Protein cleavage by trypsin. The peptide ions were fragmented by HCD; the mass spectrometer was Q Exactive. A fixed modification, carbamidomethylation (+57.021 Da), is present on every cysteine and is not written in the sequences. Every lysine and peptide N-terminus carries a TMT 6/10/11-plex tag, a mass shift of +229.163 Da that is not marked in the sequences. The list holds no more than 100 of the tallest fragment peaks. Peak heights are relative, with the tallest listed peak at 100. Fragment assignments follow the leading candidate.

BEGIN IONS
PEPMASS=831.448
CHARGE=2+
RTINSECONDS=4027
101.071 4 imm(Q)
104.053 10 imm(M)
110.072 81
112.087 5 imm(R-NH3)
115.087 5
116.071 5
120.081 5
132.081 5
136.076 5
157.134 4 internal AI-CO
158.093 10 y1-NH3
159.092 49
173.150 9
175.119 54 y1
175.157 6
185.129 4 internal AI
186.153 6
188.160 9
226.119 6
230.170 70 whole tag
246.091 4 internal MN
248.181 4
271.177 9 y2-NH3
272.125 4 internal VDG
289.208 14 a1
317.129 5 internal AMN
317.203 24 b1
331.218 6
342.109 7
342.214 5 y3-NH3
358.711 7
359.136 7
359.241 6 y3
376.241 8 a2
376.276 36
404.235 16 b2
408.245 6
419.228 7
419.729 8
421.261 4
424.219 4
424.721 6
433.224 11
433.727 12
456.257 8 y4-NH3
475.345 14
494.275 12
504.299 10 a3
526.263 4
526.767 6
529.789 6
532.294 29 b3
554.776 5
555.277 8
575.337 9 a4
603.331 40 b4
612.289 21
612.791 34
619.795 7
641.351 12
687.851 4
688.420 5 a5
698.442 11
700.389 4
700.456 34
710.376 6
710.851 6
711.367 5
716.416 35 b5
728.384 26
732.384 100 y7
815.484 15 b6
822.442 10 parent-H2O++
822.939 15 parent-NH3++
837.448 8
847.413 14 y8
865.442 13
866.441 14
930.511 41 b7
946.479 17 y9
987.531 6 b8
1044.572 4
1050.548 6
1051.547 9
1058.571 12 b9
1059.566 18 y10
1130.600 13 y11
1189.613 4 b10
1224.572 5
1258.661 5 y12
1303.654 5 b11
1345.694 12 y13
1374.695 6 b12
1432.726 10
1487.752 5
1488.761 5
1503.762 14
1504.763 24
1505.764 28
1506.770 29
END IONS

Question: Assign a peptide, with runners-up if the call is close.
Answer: SSQAIVDGAMNALR
Confidence: 99%
Other candidates: none